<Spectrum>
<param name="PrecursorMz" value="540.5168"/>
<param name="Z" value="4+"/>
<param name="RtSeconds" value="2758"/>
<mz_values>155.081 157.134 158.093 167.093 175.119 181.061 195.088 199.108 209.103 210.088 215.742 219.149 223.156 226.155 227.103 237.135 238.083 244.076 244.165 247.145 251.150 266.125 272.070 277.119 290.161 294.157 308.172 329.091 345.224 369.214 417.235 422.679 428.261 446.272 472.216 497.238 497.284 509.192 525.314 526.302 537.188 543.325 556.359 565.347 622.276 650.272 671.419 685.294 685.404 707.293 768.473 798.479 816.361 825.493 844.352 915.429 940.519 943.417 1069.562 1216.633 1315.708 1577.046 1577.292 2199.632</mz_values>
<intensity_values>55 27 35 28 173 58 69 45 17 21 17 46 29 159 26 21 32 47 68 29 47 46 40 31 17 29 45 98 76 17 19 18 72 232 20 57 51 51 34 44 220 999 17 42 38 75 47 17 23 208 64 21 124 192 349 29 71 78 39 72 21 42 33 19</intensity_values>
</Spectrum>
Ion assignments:
| m/z | ion |
|---|---|
| 155.081 | internal GP |
| 158.093 | y1-NH3 |
| 167.093 | internal GH-CO |
| 175.119 | y1 |
| 195.088 | internal GH |
| 199.108 | internal PT |
| 209.103 | internal AH |
| 219.149 | internal VF-CO |
| 223.156 | internal HL-CO |
| 226.155 | internal PK |
| 237.135 | internal HV |
| 244.076 | a2 |
| 247.145 | internal VF |
| 251.150 | internal HL |
| 266.125 | internal GAH |
| 272.070 | b2 |
| 277.119 | internal FE |
| 294.157 | internal GHV |
| 308.172 | internal HLG |
| 329.091 | b3 |
| 345.224 | y3 |
| 369.214 | internal PTGL |
| 422.679 | b8++ |
| 428.261 | y4-H2O |
| 446.272 | y4 |
| 472.216 | b9++ |
| 509.192 | a5 |
| 525.314 | y5-H2O |
| 526.302 | y5-NH3 |
| 537.188 | b5 |
| 543.325 | y5 |
| 622.276 | a6 |
| 650.272 | b6 |
| 671.419 | y6 |
| 707.293 | b7 |
| 768.473 | y7 |
| 816.361 | a8 |
| 825.493 | y8 |
| 844.352 | b8 |
| 915.429 | a9 |
| 940.519 | y9 |
| 943.417 | b9 |
| 1069.562 | y10 |
| 1216.633 | y11 |
| 1315.708 | y12 |
First choice: [Gln->pyro-Glu]-QC[Carbamidomethyl]GAHLGHVFEDGPKPTGLR
Reliability: confident
Modified residues: cyclisation to pyroglutamate on the N-terminus and carbamidomethylation on C2 | Elemental formula: C94H143N29O28S | Error: +0.1 ppm | Explained intensity: 88% | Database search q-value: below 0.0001 | Residues the ladder does not order: Q1-C2, A4-H5, G18-L19

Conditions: Organism of origin: Schistosoma mansoni. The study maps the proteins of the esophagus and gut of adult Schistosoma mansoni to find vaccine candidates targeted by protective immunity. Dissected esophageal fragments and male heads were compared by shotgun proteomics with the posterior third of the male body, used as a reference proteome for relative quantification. Sample conditions: material: esophageal fragment; time: adult, 45 days after mouse infection. Protease: trypsin.